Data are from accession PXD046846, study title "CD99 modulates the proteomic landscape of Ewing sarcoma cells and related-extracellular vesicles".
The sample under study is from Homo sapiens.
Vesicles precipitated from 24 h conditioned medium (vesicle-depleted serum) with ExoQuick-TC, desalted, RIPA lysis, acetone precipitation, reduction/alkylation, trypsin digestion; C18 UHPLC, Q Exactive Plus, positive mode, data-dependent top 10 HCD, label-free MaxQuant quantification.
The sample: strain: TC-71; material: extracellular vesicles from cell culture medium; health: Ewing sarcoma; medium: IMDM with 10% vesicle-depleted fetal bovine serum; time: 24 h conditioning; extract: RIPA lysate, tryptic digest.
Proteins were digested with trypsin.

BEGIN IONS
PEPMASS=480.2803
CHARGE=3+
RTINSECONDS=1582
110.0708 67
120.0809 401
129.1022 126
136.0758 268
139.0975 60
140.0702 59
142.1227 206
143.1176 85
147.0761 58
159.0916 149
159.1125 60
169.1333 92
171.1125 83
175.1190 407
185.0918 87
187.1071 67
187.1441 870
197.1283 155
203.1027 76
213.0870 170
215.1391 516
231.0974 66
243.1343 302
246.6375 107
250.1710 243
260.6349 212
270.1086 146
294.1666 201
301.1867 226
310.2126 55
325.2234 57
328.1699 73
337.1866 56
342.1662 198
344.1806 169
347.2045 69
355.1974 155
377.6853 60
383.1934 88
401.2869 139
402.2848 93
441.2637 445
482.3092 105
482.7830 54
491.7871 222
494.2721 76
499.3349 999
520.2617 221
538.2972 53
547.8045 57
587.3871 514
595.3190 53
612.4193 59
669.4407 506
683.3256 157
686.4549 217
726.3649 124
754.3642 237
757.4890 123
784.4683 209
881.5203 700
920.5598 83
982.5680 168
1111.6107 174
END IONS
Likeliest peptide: ITIETPDGIPVKR
Probability: 0.99
Modifications: none; Formula: C64H111N17O20; Mass error: -0.0 ppm; Protein's organism: Bos taurus; Peptide ends: one end was not made by the enzyme; Stretches of unproven order: I1-T2, V11-K12
Labelled peaks:
m/z 143.1176: internal GI-CO
m/z 171.1125: internal GI
m/z 175.1190: y1
m/z 185.0918: internal PD-CO
m/z 187.1441: a2
m/z 197.1283: b2-H2O
m/z 203.1027: internal ET-CO
m/z 213.0870: internal PD
m/z 215.1391: b2
m/z 231.0974: internal ET
m/z 243.1343: internal IE
m/z 250.1710: y4^2
m/z 270.1086: internal PDG
m/z 310.2126: b3-H2O
m/z 325.2234: internal PVK
m/z 344.1806: internal TIE
m/z 383.1934: internal PDGI
m/z 402.2848: y3
m/z 441.2637: y8^2
m/z 482.3092: y4-NH3
m/z 482.7830: y9-H2O^2
m/z 491.7871: y9^2
m/z 499.3349: y4
m/z 612.4193: y5
m/z 669.4407: y6
m/z 784.4683: y7
m/z 881.5203: y8
m/z 982.5680: y9
m/z 1111.6107: y10